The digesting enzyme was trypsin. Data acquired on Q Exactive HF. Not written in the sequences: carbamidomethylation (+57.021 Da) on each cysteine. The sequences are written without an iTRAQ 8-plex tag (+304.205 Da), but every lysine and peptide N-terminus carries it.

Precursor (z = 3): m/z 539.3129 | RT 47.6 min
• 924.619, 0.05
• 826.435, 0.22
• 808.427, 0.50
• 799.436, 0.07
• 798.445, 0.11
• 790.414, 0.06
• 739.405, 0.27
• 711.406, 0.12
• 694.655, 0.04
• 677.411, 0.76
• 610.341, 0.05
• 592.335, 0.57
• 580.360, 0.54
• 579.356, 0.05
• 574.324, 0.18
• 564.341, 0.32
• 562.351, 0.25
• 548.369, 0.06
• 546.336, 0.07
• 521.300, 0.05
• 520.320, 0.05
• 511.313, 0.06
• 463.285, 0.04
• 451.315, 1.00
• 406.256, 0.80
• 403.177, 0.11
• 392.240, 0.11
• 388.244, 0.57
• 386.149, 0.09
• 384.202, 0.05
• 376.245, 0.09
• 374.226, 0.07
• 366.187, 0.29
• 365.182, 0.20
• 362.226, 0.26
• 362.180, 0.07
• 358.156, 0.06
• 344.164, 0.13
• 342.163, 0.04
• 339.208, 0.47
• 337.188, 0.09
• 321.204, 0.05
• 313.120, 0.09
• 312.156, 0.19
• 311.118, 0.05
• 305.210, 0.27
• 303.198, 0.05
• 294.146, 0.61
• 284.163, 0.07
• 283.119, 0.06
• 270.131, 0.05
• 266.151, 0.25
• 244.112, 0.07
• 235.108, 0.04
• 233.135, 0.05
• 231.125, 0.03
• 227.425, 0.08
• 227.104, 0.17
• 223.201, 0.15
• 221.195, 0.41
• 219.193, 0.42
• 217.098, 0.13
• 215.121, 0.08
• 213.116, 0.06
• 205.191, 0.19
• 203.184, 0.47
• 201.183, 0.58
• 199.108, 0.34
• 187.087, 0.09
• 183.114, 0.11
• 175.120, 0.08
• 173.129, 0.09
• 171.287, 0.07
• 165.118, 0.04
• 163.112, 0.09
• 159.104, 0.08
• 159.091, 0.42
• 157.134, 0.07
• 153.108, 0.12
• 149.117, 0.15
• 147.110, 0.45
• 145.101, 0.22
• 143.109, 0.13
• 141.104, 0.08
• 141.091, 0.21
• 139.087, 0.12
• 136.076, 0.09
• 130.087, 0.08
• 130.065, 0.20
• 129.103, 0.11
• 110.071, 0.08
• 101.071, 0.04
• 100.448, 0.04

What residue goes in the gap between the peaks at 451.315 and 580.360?
The match is glutamate (E): gap 129.045, residue mass 129.043.

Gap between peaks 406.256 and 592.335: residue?
It works out to 186.079, which fits tryptophan (W) (residue mass 186.079).

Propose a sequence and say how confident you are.
TWFSIPEK
Conf.: confident, 99%

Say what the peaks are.
- 451.315: y1
- 580.360: y2
- 677.411: y3
- 339.208: y3(2+)
- 406.256: b1
- 592.335: b2
- 739.405: b3
- 826.435: b4
- 562.351: y2-H2O
- 574.324: b2-H2O
- 808.427: b4-H2O
- 564.341: a2
- 711.406: a3
- 798.445: a4
- 159.091: W immonium
- 305.210: intact tag

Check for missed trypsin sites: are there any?
Zero.